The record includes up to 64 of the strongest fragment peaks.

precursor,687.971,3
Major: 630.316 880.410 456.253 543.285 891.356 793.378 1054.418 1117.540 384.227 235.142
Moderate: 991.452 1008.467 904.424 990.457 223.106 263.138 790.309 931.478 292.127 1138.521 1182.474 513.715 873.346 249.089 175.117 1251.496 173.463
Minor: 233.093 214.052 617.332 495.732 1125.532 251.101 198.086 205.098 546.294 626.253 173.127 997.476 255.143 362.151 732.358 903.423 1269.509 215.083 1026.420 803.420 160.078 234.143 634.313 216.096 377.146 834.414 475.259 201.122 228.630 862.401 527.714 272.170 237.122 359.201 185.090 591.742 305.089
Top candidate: SGC[Carbamidomethyl]VRDDTYQSYSSPSPR
ID confidence: 0.99
Other candidates: nothing close
Mods: carbamidomethylation on C3
Calculated mass: 2060.8858 Da
Bond coverage: 12 of 17
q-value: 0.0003
Fragment assignments: y6+ = 630.316, y8+ = 880.410, y4+ = 456.253, y5+ = 543.285, b8+ = 891.356, y7+ = 793.378, b9+ = 1054.418, y9+ = 1008.467, y9-H2O+ = 990.457, internal-SY-CO = 223.106, y5-H2O++ = 263.138, b7+ = 790.309, internal-YQ = 292.127, b10+ = 1182.474, b8-H2O+ = 873.346, y1+ = 175.117, b11-H2O+ = 1251.496, y9-H2O++ = 495.732, internal-SY = 251.101, internal-QS-H2O = 198.086, b11-H2O++ = 626.253, y2-NH3+ = 255.143, b11+ = 1269.509, a9+ = 1026.420, internal-QS = 216.096, y4++ = 228.630, y8-H2O+ = 862.401, b9++ = 527.714, y2+ = 272.170, y3+ = 359.201, internal-SP = 185.090, b10++ = 591.742, b3+ = 305.089

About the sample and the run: The sample: organism: mouse gut microbiome with Escherichia coli spike-in; material: feces peptides spiked with E. coli peptides; treatment: 13C-labeled E. coli peptide spike-in; dose: 50 atom% 13C. Protease used: trypsin. Spectra were acquired by HCD fragmentation; the instrument was Orbitrap Fusion.